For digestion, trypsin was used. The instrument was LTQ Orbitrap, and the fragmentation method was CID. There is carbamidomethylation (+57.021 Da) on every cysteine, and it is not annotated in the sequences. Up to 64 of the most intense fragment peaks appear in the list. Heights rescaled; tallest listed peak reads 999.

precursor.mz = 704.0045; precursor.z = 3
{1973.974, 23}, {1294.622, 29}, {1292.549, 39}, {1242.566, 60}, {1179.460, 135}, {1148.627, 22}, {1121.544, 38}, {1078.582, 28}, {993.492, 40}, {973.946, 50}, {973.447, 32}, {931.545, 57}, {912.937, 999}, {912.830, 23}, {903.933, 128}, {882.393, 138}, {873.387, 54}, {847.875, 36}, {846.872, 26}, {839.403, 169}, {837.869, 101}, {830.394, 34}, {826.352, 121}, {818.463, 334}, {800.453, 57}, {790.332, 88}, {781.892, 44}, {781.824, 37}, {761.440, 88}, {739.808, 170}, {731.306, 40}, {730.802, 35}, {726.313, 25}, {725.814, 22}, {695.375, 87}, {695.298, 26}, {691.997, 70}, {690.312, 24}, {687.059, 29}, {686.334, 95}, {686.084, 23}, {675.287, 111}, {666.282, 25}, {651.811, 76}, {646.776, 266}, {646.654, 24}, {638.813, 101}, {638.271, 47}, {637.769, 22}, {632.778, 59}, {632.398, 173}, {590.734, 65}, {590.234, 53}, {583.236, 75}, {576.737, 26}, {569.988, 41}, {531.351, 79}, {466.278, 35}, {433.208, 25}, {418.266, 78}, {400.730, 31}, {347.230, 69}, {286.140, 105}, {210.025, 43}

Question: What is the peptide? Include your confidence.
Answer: DGIFDYSHDELGETIASIK
Reliability: firm

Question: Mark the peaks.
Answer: 286.140 b(3) | 347.230 y(3) | 400.730 y(8)-H2O²⁺ | 418.266 y(4) | 433.208 b(4) | 466.278 y(9)²⁺ | 531.351 y(5) | 590.234 b(10)²⁺ | 590.734 b(10)²⁺ iso1 | 632.398 y(6) | 637.769 b(11)-H2O²⁺ | 646.654 y(17)³⁺ | 646.776 b(11)²⁺ | 666.282 b(12)-H2O²⁺ | 675.287 b(12)²⁺ | 730.802 b(13)-H2O²⁺ | 731.306 b(13)-H2O²⁺ iso1 | 739.808 b(13)²⁺ | 761.440 y(7) | 781.892 y(14)²⁺ | 790.332 b(14)²⁺ | 800.453 y(8)-H2O | 818.463 y(8) | 830.394 y(15)-H2O²⁺ | 837.869 b(15)-H2O²⁺ | 839.403 y(15)²⁺ | 846.872 b(15)²⁺ | 873.387 b(16)-H2O²⁺ | 882.393 b(16)²⁺ | 903.933 y(16)-H2O²⁺ | 912.937 y(16)²⁺ | 931.545 y(9) | 973.447 b(18)-H2O²⁺ | 973.946 b(18)-H2O²⁺ iso1 | 1179.460 b(10) | 1292.549 b(11)